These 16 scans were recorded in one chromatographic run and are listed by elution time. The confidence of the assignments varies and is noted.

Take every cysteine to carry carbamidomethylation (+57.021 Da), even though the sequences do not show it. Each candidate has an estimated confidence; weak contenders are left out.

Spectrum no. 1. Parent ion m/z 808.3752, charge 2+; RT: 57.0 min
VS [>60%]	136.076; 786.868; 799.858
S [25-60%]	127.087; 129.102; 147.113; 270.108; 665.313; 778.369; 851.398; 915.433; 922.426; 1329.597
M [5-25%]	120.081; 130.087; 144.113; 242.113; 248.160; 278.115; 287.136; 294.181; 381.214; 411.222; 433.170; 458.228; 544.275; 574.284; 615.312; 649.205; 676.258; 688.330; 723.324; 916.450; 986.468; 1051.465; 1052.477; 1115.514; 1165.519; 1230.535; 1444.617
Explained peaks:
799.858 → precursor-NH3++
136.076 → imm. Y
270.108 → b2-NH3
129.102 → y1-H2O
778.369 → y6
147.113 → y1
915.433 → y7
665.313 → y11++
1329.597 → y11
381.214 → y3
615.312 → y5
1230.535 → y10
1444.617 → y12
986.468 → y8
130.087 → y1-NH3
294.181 → y2
544.275 → y4
1115.514 → y9
287.136 → b2
458.228 → y7++
144.113 → a1
120.081 → imm. F
Match: [Carbamyl]-KDVDEAHYAYSFK
ID confidence: high
Other possibilities: none
Chemical formula: C73H102N18O24; Theoretical neutral mass: 1614.7314 Da; Backbone bonds with an ion: 12 of 12; Source protein: Transcription elongation factor SPT6 (SUPT6H, Q7KZ85)

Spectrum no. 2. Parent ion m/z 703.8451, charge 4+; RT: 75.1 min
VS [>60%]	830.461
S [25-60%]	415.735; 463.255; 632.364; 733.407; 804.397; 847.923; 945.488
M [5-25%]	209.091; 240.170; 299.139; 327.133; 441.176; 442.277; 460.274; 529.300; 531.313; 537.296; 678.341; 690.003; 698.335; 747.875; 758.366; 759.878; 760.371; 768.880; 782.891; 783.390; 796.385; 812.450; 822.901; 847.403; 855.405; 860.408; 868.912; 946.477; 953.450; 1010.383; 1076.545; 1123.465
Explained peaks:
830.461 → y8
415.735 → y8++
632.364 → y6
804.397 → b13++
733.407 → y7
945.488 → y9
768.880 → b12++
860.408 → b14-NH3++
678.341 → y18+++
868.912 → b14++
460.274 → y4
760.371 → b12-NH3++
759.878 → b12-H2O++
531.313 → y5
812.450 → y8-H2O
Match: [Carbamyl]-KHDEINHVQKTYAEMDPTTAALEK
ID confidence: fairly high
Other possibilities: none
Chemical formula: C120H190N34O42S; Theoretical neutral mass: 2811.3498 Da; Backbone bonds with an ion: 10 of 23; Source protein: Histone acetyltransferase KAT8 (KAT8, Q9H7Z6)

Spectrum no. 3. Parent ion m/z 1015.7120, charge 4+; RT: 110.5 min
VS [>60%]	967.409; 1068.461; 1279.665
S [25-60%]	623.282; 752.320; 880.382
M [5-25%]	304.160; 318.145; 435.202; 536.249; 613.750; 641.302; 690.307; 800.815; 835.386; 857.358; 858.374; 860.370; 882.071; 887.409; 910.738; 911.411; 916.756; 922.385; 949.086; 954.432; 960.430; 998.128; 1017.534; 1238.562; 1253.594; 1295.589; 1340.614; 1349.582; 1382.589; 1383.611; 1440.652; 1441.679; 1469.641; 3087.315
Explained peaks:
1279.665 → b12
1068.461 → y9
967.409 → y8
752.320 → y6
880.382 → y7
623.282 → y5
1295.589 → y12
1238.562 → y11
960.430 → b29+++
536.249 → y4
998.128 → b30+++
435.202 → y3
641.302 → b6
318.145 → b3-H2O
1469.641 → y14
304.160 → y2
835.386 → b24+++
Match: YTAAPHPLLSLDPHFSHDGTSSGDSSSGGLTSQESTMER
ID confidence: fairly high
Other possibilities: none
Chemical formula: C170H259N49O65S; Theoretical neutral mass: 4058.8188 Da; Backbone bonds with an ion: 15 of 38; Source protein: Signal-induced proliferation-associated 1-like protein 3 (SIPA1L3, O60292)

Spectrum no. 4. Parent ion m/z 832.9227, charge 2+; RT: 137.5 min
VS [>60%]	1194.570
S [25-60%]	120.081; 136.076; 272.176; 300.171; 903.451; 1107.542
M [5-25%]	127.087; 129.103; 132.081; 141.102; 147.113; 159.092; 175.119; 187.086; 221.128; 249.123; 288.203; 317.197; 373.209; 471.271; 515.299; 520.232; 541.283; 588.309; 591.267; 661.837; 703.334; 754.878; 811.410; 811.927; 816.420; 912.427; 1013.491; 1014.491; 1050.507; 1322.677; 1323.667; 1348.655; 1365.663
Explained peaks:
1194.570 → y11
1107.542 → y10
903.451 → y8
120.081 → imm. F
588.309 → y5
703.334 → y6
471.271 → b3
129.103 → a1
661.837 → y12++
159.092 → imm. W
175.119 → y1
288.203 → y2
816.420 → y7
754.878 → y13++
1322.677 → y12
Match: [Carbamyl]-LWKSGFSLDNGELR
ID confidence: high
Other possibilities: none
Chemical formula: C74H113N21O23; Theoretical neutral mass: 1663.8318 Da; Backbone bonds with an ion: 10 of 13; Source protein: NSFL1 cofactor p47 (NSFL1C, Q9UNZ2)

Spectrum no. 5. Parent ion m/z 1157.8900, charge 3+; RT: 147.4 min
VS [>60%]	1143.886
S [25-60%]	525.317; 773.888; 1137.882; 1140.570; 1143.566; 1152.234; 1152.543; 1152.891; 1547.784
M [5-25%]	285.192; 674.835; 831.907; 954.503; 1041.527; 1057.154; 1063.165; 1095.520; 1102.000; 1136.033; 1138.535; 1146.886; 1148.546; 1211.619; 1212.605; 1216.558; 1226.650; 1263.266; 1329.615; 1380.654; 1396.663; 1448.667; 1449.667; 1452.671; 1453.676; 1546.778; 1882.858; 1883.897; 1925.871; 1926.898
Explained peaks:
773.888 → y14++
525.317 → y4
1152.234 → precursor-NH3+++
1547.784 → y14 isotope
1140.570 → y10
1211.619 → y11
1546.778 → y14
954.503 → y9
1329.615 → y24++
1102.000 → y19++
1925.871 → b16
674.835 → y12++
1448.667 → y26++
285.192 → b2
Match: [Carbamyl]-LKYQHTGAVLDCAFYDPTHAWSGGLDHQLK
ID confidence: fairly high
Other possibilities: none
Chemical formula: C156H227N43O46S; Theoretical neutral mass: 3470.6466 Da; Backbone bonds with an ion: 10 of 29; Source protein: Mitotic checkpoint protein BUB3 (BUB3, O43684)

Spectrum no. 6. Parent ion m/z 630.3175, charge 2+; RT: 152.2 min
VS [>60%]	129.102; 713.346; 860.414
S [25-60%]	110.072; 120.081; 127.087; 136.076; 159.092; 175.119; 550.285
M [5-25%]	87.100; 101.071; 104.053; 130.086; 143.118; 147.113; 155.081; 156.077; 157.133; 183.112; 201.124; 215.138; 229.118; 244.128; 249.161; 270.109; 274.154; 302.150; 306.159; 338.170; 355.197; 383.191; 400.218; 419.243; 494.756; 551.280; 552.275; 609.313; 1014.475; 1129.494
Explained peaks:
713.346 → y5
860.414 → y6
129.102 → a1
120.081 → imm. F
136.076 → imm. Y
550.285 → y4
175.119 → y1
419.243 → y3
383.191 → b3-NH3
400.218 → b3
306.159 → y2
494.756 → y7++
244.128 → a2
104.053 → imm. M
552.275 → y8++
Match: [Carbamyl]-LDKFYMLMR
ID confidence: high
Other possibilities: none
Chemical formula: C57H90N14O14S2; Theoretical neutral mass: 1258.6202 Da; Backbone bonds with an ion: 8 of 8; Source protein: Ribosomal RNA processing protein 1 homolog A (RRP1, P56182)

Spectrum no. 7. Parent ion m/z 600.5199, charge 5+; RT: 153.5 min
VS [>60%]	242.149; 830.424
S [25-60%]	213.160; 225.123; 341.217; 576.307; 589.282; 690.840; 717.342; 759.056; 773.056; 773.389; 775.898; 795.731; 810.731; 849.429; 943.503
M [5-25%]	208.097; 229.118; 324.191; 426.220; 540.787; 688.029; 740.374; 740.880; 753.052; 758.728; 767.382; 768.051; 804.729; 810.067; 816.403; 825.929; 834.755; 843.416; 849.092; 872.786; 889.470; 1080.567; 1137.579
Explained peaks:
830.424 → y6
759.056 → y19+++ isotope
943.503 → y7
341.217 → int QVL
690.840 → y11++
717.342 → y5
775.898 → y13++
589.282 → y4
576.307 → y9++
834.755 → y21+++
758.728 → y19+++
767.382 → y13-NH3++
540.787 → y8++
740.880 → y12++ isotope
740.374 → y12++
426.220 → y3
1080.567 → y8
688.029 → y17+++
889.470 → y15++
1137.579 → y19++
Match: [Carbamyl]-IQVLVEPDHFKVAVNDAHLLQYNHR
ID confidence: low
Other possibilities: IQVLVEPDHFK[Carbamyl]VAVNDAHLLQYNHR, low
Source protein: Galectin-3 (LGALS3, P17931)

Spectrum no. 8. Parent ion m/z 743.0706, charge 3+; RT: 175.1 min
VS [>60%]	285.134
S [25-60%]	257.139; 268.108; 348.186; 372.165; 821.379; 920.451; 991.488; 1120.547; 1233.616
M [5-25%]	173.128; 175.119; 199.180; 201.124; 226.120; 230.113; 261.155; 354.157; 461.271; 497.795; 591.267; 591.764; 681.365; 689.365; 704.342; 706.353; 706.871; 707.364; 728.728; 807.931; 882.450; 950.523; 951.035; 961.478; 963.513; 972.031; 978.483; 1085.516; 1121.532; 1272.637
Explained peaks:
285.134 → b2
821.379 → y7
920.451 → y8
991.488 → y9
1233.616 → y11
372.165 → b3
348.186 → y3
257.139 → a2
261.155 → y2
173.128 → int SL-CO
497.795 → b8++
972.031 → y17++
201.124 → int SL
461.271 → y4
963.513 → y17-NH3++
354.157 → b3-H2O
706.353 → y6
807.931 → y14++
Match: FHSLKPK[Carbamyl]LIEAVDNMLSNK
ID confidence: high
Other possibilities: none
Chemical formula: C99H163N27O29S; Theoretical neutral mass: 2226.1831 Da; Backbone bonds with an ion: 11 of 18; Source protein: EH domain-containing protein 4 (EHD4, Q9H223)

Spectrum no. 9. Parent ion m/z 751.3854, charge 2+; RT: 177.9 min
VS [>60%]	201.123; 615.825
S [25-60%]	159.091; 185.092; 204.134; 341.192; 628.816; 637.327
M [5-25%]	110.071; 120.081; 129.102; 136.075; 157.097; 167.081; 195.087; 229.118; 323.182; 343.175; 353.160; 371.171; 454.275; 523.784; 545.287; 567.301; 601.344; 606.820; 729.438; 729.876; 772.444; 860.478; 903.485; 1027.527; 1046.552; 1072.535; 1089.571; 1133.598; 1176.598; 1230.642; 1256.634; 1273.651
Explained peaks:
615.825 → y10++
204.134 → y2
341.192 → y3
185.092 → int PS
159.091 → imm. W
601.344 → y5
157.097 → int PS-CO
860.478 → y7
729.438 → y6
371.171 → int PSW
353.160 → int PSW-H2O
454.275 → y4
129.102 → y1-H2O
110.071 → imm. H
606.820 → y10-H2O++
1230.642 → y10
1133.598 → y9
1046.552 → y8
567.301 → y9++
523.784 → y8++
167.081 → int PS-H2O
120.081 → imm. F
323.182 → y3-H2O
195.087 → int HG
Match: [Carbamyl]-DLPSWMKFLHGK
ID confidence: high
Other possibilities: none
Chemical formula: C70H104N18O17S; Theoretical neutral mass: 1500.7548 Da; Backbone bonds with an ion: 9 of 11; Source protein: DNA-dependent protein kinase catalytic subunit (PRKDC, P78527)

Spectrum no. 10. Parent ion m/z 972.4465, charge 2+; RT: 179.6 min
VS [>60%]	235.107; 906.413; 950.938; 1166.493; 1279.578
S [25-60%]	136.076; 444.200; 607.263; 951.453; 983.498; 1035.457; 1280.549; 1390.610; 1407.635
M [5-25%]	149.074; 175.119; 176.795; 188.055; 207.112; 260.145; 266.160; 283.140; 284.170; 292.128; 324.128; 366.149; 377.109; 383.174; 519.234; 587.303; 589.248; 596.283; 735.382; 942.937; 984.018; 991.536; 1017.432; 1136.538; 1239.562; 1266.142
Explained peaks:
1166.493 → y9
906.413 → y7
1279.578 → y10
607.263 → y4
1035.457 → y8
1390.610 → y11-NH3
136.076 → imm. Y
1407.635 → y11
444.200 → y3
596.283 → b10-NH3++
266.160 → y2-H2O
519.234 → b4-H2O
284.170 → y2
Match: [Carbamyl]-SFMKQLMEGLEYCHK
ID confidence: low
Other possibilities: SFMK[Carbamyl]QLMEGLEYCHK, low
Source protein: Cyclin-dependent kinase 12 (CDK12, Q9NYV4)

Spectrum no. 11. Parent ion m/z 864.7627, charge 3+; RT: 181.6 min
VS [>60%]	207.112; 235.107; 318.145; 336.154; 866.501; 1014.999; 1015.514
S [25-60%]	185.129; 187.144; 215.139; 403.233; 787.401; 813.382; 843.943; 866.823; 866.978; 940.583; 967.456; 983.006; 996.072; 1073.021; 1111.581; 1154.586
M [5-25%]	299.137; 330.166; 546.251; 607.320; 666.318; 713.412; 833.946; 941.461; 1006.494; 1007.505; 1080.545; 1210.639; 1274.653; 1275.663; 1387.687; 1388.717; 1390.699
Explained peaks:
207.112 → a2
1014.999 → y17++
336.154 → b3
235.107 → b2
318.145 → b3-H2O
983.006 → y17-CH4SO++
330.166 → int TID
1275.663 → y10 isotope
1274.653 → y10
546.251 → b5-H2O
1006.494 → y17-NH3++
299.137 → int PSN
Match: AYTIDPSNPM[Oxidation]VLNHLANHFFFK
ID confidence: low
Other possibilities: none

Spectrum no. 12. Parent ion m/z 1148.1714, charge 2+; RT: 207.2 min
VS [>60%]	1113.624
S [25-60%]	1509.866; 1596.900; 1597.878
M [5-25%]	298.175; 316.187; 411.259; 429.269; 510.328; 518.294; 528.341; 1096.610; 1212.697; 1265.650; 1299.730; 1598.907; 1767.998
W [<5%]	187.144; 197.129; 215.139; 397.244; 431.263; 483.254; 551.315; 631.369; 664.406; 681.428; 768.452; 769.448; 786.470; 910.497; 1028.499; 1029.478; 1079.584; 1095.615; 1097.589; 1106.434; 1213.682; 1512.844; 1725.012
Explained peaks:
1113.624 → y12
1509.866 → y16
1596.900 → y17
411.259 → b4-H2O
1299.730 → y14
510.328 → b5-H2O
528.341 → b5
518.294 → y5
429.269 → b4
1212.697 → y13
316.187 → b3
298.175 → b3-H2O
1096.610 → y12-NH3
1767.998 → y18
215.139 → b2
187.144 → a2
397.244 → int PISV
681.428 → b6-H2O
786.470 → b7
483.254 → int PGGSAL
769.448 → b7-NH3
1095.615 → y12-H2O
197.129 → b2-H2O
431.263 → y4
Match: TITLVK[Carbamyl]SPISVPGGSALISNLGK
ID confidence: high
Other possibilities: none
Chemical formula: C102H179N27O32; Theoretical neutral mass: 2294.3209 Da; Backbone bonds with an ion: 11 of 22; Source protein: Host cell factor 1 (HCFC1, P51610)

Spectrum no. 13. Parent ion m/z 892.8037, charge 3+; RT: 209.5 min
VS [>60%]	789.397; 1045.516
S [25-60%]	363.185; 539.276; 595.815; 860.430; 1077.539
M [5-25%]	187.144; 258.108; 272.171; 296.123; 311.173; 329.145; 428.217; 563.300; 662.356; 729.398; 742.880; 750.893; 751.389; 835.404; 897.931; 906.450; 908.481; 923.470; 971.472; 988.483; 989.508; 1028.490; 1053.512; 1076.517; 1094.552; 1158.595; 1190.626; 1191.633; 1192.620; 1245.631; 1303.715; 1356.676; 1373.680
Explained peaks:
1045.516 → y10
789.397 → y7
539.276 → b11++
860.430 → y8
1077.539 → b11
363.185 → y3
595.815 → b12++
1191.633 → b12 isotope
1245.631 → y12
1190.626 → b12
1158.595 → y11
1303.715 → b13
751.389 → b15-NH3++
258.108 → b3
988.483 → y9
563.300 → y5
329.145 → b4
971.472 → y9-NH3
906.450 → b10
750.893 → b15-H2O++
1356.676 → y13-NH3
835.404 → b9
1373.680 → y13
1028.490 → y10-NH3
428.217 → b5
1192.620 → b24-NH3++
Match: DAAAVGNHVAK[Carbamyl]LLQSIGQAPESISEK
ID confidence: high
Other possibilities: none
Chemical formula: C114H190N34O40; Theoretical neutral mass: 2675.3879 Da; Backbone bonds with an ion: 16 of 25; Source protein: NEDD8-activating enzyme E1 regulatory subunit (NAE1, Q13564)

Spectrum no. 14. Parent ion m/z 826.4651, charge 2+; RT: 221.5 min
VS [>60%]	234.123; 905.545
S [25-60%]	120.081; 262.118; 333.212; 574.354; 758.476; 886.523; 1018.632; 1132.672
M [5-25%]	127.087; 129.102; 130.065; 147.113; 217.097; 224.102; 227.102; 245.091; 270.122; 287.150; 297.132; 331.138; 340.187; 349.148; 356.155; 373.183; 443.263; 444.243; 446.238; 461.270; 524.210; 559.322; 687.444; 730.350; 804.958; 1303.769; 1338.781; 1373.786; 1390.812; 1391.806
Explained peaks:
905.545 → y8
234.123 → a2
262.118 → b2
1132.672 → y10
574.354 → y5
758.476 → y7
333.212 → y3
120.081 → imm. F
1018.632 → y9
461.270 → y4
687.444 → y6
1373.786 → y12-NH3
147.113 → y1
444.243 → y4-NH3
331.138 → b3-H2O
1391.806 → y12 isotope
349.148 → b3
1390.812 → y12
245.091 → b2-NH3
443.263 → y4-H2O
373.183 → int SK[Carbamyl]N
730.350 → b6-NH3
446.238 → int NIFA
129.102 → y1-H2O
1303.769 → y11
Match: NFSK[Carbamyl]NIFAILQSVK
ID confidence: high
Other possibilities: none
Chemical formula: C76H122N20O21; Theoretical neutral mass: 1650.9093 Da; Backbone bonds with an ion: 11 of 13; Source protein: Parafibromin (CDC73, Q6P1J9)

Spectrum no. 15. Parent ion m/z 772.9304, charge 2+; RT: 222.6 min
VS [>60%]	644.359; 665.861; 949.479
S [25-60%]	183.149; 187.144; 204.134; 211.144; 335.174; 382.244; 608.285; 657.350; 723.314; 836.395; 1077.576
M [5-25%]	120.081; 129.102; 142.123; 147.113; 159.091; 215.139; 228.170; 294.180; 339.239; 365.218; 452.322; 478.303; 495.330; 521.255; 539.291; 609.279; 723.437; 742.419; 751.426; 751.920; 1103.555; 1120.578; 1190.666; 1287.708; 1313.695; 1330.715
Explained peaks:
644.359 → y11++
949.479 → y8
836.395 → y7
204.134 → y2
183.149 → int PL-CO
608.285 → y5
723.314 → y6
211.144 → int PL
1077.576 → y9
335.174 → y3
129.102 → a1
1287.708 → y11
339.239 → int PLK
147.113 → y1
521.255 → y4
452.322 → int PLKL
539.291 → y9++
1190.666 → y10
159.091 → imm. W
Match: [Carbamyl]-LTPLKLIDSWMGK
ID confidence: fairly high
Other possibilities: none
Chemical formula: C71H117N17O19S; Theoretical neutral mass: 1543.8432 Da; Backbone bonds with an ion: 11 of 12; Source protein: ATP-dependent DNA helicase Q1 (RECQL, P46063)

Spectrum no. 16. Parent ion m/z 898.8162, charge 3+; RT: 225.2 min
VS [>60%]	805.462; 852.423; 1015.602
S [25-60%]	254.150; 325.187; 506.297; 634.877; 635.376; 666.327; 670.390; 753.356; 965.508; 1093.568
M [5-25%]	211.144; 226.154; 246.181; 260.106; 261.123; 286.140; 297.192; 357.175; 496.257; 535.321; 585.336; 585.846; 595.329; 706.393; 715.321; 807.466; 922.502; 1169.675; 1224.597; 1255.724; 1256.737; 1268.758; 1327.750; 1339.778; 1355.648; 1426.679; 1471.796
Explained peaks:
1015.602 → b10
852.423 → y7
805.462 → b8
506.297 → y4
753.356 → y6
325.187 → int PGVA
965.508 → y8
1093.568 → y9
666.327 → y5
254.150 → int PGV
496.257 → int PLPGM
1224.597 → y10
1169.675 → b12
1339.778 → b14
595.329 → b6
260.106 → int MQ
1355.648 → y11
261.123 → int PY
535.321 → int PLPGVA
1426.679 → y12
211.144 → int PL
1268.758 → b13
246.181 → y2
Match: VPLPGMPIPLPGVAMMQIVSCPYVK
ID confidence: high
Other possibilities: none
Chemical formula: C124H204N28O30S4; Theoretical neutral mass: 2693.4181 Da; Backbone bonds with an ion: 14 of 24; Source protein: Transcription elongation regulator 1 (TCERG1, O14776)

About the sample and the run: Source species: Homo sapiens. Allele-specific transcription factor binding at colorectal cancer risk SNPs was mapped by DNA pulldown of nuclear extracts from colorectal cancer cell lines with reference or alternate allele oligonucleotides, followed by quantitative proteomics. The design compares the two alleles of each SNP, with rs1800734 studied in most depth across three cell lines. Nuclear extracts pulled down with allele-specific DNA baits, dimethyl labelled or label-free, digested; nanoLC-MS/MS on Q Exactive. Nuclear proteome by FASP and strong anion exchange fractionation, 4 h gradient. The proteins were cleaved with trypsin. Fragmentation | HCD.